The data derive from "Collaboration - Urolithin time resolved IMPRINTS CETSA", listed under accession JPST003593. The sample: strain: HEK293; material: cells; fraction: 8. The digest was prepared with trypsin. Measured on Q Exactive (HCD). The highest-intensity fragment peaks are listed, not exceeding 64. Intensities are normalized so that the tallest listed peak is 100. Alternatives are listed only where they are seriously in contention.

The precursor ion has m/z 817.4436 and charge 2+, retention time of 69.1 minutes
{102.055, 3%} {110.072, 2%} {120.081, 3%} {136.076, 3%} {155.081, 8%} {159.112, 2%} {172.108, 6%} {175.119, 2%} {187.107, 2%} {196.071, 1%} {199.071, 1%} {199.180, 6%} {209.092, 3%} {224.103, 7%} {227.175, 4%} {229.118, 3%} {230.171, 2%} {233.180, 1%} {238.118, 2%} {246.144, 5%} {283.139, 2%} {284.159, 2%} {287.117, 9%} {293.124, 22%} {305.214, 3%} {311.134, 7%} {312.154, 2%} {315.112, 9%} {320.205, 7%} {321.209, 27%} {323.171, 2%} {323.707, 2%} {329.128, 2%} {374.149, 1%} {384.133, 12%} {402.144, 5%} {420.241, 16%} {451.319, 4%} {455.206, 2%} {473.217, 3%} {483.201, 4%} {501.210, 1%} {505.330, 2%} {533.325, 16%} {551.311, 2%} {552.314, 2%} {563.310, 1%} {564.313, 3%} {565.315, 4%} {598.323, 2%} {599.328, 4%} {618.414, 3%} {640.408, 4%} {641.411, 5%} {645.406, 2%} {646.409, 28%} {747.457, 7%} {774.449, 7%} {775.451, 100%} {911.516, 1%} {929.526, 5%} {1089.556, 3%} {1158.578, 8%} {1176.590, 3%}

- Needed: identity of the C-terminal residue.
  Asparagine (N)

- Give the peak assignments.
  246.144 is y2 +LN | 420.241 is b1 +(tmtpro)-D | 533.325 is b2 +L | 646.409 is b3 +L | 775.451 is b4 +E | 929.526 is b6 +PG | 1089.556 is b7 +C(cam) | 1176.590 is b8 +S | 229.118 is y2-NH3 | 911.516 is b6-H2O | 1158.578 is b8-H2O | 505.330 is a2 | 618.414 is a3 | 747.457 is a4 | 155.081 is int PG | 159.112 is int SV-CO | 187.107 is int SV | 199.180 is int LL-CO | 227.175 is int LL | 315.112 is int PGC(cam) | 402.144 is int PGC(cam)S | 501.210 is int PGC(cam)SV | 102.055 is Imm-E | 305.214 is intact tag

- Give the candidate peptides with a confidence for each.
  (tmtpro)-DLLEPGC(cam)SVLLN
Probability correct: 99%